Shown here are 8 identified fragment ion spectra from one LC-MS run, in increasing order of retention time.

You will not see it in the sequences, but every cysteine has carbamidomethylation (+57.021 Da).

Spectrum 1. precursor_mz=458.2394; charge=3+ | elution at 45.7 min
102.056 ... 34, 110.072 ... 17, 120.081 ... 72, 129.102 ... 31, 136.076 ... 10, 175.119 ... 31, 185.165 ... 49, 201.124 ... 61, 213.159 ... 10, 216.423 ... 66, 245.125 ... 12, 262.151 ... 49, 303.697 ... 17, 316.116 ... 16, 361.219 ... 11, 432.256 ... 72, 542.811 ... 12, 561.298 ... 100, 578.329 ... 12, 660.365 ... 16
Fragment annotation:
ion	m/z
y1	175.12
y2	262.15
y3	361.22
y4	432.26
y5	561.30
y6	660.37
b2	213.16
y2-NH3	245.13
a2	185.17
int. DEA	316.12
imm E	102.06
First choice: VIGQDEAVEAVSR [0.99]
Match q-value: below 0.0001; Residues the ladder does not order: V1-I2, G3-A7

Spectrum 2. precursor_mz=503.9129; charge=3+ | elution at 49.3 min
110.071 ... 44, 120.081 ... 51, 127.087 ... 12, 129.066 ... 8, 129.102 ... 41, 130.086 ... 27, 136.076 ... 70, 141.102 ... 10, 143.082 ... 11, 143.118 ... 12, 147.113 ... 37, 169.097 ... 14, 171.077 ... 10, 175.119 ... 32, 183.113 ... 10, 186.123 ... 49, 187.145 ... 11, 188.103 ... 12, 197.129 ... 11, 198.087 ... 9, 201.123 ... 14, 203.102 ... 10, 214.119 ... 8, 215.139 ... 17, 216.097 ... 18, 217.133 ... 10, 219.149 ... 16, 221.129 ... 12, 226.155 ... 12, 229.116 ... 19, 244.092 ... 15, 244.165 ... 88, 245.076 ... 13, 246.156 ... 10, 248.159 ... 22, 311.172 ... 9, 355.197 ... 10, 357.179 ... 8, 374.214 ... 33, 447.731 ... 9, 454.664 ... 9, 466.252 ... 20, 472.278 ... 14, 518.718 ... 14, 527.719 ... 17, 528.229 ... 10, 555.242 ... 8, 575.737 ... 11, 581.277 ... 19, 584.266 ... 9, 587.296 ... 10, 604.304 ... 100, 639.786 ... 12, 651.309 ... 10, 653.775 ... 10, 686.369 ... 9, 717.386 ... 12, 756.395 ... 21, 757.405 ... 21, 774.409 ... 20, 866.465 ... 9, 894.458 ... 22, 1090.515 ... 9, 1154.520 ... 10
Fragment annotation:
ion	m/z
y1	175.12
y2	246.16
y3	374.21
y5	604.30
y6	717.39
y7	774.41
b2	216.10
y7-H2O	756.40
b2-H2O	198.09
b3-H2O	311.17
b5-H2O	555.24
a2	188.10
imm Y	136.08
First choice: NTIDEYGLTEQAR [0.99]
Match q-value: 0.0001; Residues the ladder does not order: N1-T2, I3-Y6, T9-E10
Likely co-fragmented peptide: IDQLM[Oxidation]HAVDVEPK (3+), giving y1 147.11, b2 229.12, y2 244.17, b3 357.18, y4 472.28, y6 686.37, y7 757.41

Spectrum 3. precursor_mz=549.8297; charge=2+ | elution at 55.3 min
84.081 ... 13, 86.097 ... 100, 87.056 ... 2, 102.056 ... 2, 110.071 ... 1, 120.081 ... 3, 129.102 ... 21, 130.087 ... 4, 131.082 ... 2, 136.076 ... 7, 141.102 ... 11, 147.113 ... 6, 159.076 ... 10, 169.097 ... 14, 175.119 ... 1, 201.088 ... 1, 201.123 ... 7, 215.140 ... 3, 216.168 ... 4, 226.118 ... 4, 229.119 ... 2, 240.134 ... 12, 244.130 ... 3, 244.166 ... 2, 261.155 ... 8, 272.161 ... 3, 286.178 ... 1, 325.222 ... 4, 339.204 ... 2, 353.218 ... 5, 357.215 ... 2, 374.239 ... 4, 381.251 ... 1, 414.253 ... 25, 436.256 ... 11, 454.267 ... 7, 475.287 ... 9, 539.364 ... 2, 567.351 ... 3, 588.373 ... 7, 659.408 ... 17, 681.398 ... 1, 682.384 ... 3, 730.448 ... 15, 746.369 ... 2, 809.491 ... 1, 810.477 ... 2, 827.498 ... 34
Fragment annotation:
ion	m/z
y1	147.11
y2	261.16
y3	374.24
y4	475.29
y5	588.37
y6	659.41
y7	730.45
y8	827.50
y8^2	414.25
b2	159.08
b3	272.16
y1-H2O	129.10
y1-NH3	130.09
y2-NH3	244.13
y3-NH3	357.22
y5-NH3^2	286.18
y8-H2O	809.49
y8-NH3	810.48
a2	131.08
a3	244.17
int. PA-CO	141.10
int. PA	169.10
int. LT	215.14
int. PAA	240.13
int. GIPA	339.20
int. IPAA	353.22
int. PAALT	454.27
int. PAALTL	567.35
imm K-NH3	84.08
imm L/I	86.10
imm N	87.06
First choice: TGIPAALTLNK [0.99]
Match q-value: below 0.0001; Residues the ladder does not order: T1-G2

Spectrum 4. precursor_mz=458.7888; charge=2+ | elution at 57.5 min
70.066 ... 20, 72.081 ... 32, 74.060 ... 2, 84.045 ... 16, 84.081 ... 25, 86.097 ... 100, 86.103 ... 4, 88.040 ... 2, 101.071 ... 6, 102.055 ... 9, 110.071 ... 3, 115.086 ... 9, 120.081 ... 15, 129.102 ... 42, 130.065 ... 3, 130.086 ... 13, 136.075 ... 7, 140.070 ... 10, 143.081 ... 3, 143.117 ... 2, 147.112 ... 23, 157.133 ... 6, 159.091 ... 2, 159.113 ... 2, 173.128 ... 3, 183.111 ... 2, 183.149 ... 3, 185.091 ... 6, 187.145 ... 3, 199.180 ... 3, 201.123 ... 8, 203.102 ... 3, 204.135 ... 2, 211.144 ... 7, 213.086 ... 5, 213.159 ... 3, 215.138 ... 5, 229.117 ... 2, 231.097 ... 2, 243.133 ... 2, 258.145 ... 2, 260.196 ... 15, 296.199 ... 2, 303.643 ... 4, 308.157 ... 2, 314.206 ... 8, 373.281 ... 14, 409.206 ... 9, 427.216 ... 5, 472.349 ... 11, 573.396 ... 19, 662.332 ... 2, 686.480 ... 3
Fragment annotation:
ion	m/z
y1	147.11
y2	260.20
y3	373.28
y4	472.35
y5	573.40
y6	686.48
b2	231.10
y1-H2O	129.10
y1-NH3	130.09
b2-H2O	213.09
b4-H2O	427.22
a1	102.06
a2	203.10
int. TV-CO	173.13
int. TV-H2O	183.11
int. TL-CO	187.15
int. TV	201.12
int. VL	213.16
int. TL	215.14
int. LTV-H2O	296.20
int. LTV	314.21
imm V	72.08
imm T	74.06
imm E-H2O	84.05
imm K-NH3	84.08
imm L/I	86.10
First choice: ETLTVLLK [0.99]
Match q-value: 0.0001; Residues the ladder does not order: E1-T2

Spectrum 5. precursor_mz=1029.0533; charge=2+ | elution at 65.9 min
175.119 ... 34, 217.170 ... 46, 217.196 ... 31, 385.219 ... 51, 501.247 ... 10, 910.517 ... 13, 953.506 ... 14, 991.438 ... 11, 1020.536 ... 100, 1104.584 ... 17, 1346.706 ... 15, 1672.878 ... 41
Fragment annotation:
ion	m/z
y1	175.12
y3	501.25
y7	953.51
y11	1346.71
y14	1672.88
b3	385.22
b8	910.52
b10	1104.58
p-NH3^2	1020.54
First choice: RLDVNIAQGHPIIEYYR [0.90]
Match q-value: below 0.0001; Residues the ladder does not order: R1-D3, V4-I6, A7-Q8, G9-H10, P11-E14

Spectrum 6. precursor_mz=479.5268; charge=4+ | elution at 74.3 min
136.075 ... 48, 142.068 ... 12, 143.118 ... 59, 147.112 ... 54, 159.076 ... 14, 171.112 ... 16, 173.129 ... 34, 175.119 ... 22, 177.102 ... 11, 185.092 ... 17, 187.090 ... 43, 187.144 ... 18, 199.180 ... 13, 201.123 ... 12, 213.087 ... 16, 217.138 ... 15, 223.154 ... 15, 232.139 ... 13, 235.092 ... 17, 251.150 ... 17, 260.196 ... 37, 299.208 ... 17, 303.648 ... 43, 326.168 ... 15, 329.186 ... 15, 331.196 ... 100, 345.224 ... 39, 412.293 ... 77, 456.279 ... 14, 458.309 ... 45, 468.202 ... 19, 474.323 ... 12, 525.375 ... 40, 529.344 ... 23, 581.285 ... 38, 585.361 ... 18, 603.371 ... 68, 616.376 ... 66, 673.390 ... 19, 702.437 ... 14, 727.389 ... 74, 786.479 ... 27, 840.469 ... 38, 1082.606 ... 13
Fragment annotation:
ion	m/z
y1	147.11
y2	260.20
y3^2	187.14
y6	727.39
y7	840.47
b3	299.21
b4	412.29
b5	525.38
int. LGCH	468.20
First choice: KGILLTGSTGFLGCHLLK [0.90]
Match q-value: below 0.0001; Residues the ladder does not order: K1-I3, T6-F11, G13-H15

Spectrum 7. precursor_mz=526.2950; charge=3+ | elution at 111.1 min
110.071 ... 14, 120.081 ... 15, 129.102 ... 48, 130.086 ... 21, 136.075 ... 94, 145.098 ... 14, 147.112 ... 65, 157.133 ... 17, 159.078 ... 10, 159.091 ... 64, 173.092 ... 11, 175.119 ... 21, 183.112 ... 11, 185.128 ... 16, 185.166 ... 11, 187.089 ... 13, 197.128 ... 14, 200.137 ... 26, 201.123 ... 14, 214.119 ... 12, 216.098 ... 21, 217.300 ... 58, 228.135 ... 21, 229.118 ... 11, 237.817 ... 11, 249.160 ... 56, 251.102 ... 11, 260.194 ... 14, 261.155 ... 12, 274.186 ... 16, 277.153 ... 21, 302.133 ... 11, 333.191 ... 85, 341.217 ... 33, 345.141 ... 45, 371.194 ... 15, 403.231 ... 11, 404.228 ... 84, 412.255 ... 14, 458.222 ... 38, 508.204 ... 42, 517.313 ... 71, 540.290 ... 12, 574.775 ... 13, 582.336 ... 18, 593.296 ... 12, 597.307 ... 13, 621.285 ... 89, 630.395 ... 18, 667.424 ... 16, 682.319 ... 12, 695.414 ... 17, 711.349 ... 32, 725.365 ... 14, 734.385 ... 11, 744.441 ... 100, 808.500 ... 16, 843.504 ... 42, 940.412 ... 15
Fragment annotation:
ion	m/z
y1	147.11
y2	333.19
y3	404.23
y4	517.31
y5	630.40
y6	744.44
y7	843.50
b2	277.15
b5	621.29
y1-H2O	129.10
y1-NH3	130.09
a2	249.16
int. LA-CO	157.13
int. LA	185.13
int. NL-CO	200.14
int. VN	214.12
int. SQ	216.10
int. NL	228.14
int. YS	251.10
int. NLL	341.22
int. SQE	345.14
int. QEI	371.19
int. NLLA	412.26
int. SQEI	458.22
int. YSQE	508.20
imm Y	136.08
imm W	159.09
First choice: IYSQEIVNLLAWK [0.99]
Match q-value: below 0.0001; Residues the ladder does not order: I1-Y2, S3-E5

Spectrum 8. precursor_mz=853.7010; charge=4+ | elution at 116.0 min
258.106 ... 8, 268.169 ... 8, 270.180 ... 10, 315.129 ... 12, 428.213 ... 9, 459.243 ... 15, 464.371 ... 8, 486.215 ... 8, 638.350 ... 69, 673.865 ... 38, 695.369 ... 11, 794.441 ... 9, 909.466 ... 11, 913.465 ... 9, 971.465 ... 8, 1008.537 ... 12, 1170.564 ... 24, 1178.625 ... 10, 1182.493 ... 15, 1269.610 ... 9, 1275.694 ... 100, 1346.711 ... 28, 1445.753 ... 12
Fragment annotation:
ion	m/z
y3	459.24
y5	695.37
y6	794.44
y7	909.47
y8	1008.54
y10	1178.63
y11	1275.69
y11^2	638.35
y12	1346.71
y12^2	673.87
b4	428.21
b9	971.47
b11	1170.56
b12	1269.61
int. AEG	258.11
int. GLV	270.18
int. AEN	315.13
int. ENIE	486.22
First choice: IAENIESVDAQVIDAEGLVVAPGLVDVHVHFR [0.90]
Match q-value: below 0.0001; Residues the ladder does not order: I1-N4, I5-D9, A10-Q11, I13-V20, G23-L24, H28-V29, H30-R32

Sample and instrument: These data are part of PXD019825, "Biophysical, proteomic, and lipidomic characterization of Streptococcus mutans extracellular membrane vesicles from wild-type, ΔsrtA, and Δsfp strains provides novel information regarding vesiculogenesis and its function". The sample originates from Streptococcus mutans serotype C. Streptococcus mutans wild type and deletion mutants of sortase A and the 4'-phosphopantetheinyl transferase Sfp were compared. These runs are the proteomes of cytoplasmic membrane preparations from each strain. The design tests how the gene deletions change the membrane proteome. Recorded for this sample: material: cytoplasmic membrane; medium: Terleckyj defined medium; genotype: srtA deletion. The protease here was trypsin. The data come from Q Exactive HF.